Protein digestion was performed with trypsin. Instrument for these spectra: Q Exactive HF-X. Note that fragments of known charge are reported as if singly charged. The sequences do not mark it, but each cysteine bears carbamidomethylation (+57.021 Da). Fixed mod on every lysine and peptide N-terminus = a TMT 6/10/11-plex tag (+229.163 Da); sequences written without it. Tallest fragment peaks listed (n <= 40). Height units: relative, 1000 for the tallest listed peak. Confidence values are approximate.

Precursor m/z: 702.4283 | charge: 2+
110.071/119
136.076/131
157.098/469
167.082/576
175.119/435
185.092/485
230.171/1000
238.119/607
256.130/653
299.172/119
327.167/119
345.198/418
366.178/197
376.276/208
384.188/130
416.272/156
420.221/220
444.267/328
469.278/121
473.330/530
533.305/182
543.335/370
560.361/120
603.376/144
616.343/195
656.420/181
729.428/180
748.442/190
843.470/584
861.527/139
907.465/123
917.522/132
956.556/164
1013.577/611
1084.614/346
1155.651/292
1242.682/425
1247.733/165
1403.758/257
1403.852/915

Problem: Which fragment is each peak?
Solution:
- 230.17: intact tag
- 345.20: b1
- 376.28: y1
- 416.27: a2
- 444.27: b2
- 473.33: y2
- 543.34: b3
- 560.36: y3
- 656.42: b4
- 748.44: y5
- 861.53: y6
- 1403.85: precursor

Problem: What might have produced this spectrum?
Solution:
* DVVLSTSPK - very high

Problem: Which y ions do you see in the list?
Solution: y1, y2, y3, y5 and y6.

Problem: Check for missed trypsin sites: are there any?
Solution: None were missed.

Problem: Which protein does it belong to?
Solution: Ubiquitin carboxyl-terminal hydrolase 36 (USP36, Q9P275), residues 576 to 584.

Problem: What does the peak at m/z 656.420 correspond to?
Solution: The peak at m/z 656.420 is assigned to b4, which represents the first 4 residues (DVVL), charge 1+.